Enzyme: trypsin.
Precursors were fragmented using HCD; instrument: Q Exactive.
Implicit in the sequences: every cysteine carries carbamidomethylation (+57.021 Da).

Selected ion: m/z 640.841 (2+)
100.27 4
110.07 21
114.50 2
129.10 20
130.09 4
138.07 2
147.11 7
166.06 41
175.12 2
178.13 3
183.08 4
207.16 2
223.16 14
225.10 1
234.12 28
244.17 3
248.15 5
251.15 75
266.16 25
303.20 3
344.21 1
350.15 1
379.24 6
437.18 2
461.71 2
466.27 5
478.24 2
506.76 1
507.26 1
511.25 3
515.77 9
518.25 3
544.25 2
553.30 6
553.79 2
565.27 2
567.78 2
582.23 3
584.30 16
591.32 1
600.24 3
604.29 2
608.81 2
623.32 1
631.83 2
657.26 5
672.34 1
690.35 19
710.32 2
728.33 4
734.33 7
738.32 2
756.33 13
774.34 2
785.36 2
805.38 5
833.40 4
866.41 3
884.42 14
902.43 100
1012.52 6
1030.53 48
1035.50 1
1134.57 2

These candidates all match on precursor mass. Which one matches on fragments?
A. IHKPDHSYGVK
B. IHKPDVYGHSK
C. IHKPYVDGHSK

IHKPDHSYGVK, listed as A.

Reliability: 99%
Fragment assignments:
110.07 → imm. H
129.10 → y1-H2O
130.09 → y1-NH3
147.11 → y1
223.16 → a2
225.10 → int(HS)
251.15 → b2
266.16 → int(HK)
303.20 → y3
350.15 → int(PDH)
379.24 → b3
437.18 → int(PDHS)
466.27 → y4
478.24 → int(HKPD)
506.76 → y9-H2O++
507.26 → y9-NH3++
515.77 → y9++
518.25 → b9++
553.30 → y5
567.78 → b10++
584.30 → y10++
591.32 → b5
600.24 → int(PDHSY)
631.83 → parent-H2O++
657.26 → int(PDHSYG)
672.34 → y6-H2O
690.35 → y6
805.38 → y7
884.42 → y8-H2O
902.43 → y8
1012.52 → y9-H2O
1030.53 → y9
1035.50 → b9
1134.57 → b10